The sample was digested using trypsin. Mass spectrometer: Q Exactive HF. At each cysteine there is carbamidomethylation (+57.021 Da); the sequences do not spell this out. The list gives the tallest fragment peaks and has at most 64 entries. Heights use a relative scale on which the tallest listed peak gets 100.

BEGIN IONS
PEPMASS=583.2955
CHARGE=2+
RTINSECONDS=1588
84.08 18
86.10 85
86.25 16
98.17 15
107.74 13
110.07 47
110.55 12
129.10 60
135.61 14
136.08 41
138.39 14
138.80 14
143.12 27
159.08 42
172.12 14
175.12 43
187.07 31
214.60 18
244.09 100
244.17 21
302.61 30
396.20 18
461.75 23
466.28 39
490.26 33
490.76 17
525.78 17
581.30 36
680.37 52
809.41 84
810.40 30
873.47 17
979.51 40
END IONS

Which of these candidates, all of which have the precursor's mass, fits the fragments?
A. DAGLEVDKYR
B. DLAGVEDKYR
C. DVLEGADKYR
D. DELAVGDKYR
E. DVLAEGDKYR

A fits best.

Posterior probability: 99%
Assignments: imm K-NH3 84.08, imm L/I 86.10, imm Y 136.08, a2 159.08, y1 175.12, b2 187.07, b3 244.09, y6-H2O++ 396.20, y7++ 461.75, y3 466.28, y8++ 490.26, y9++ 525.78, y4 581.30, y5 680.37, y6 809.41, b8-H2O 810.40, y8 979.51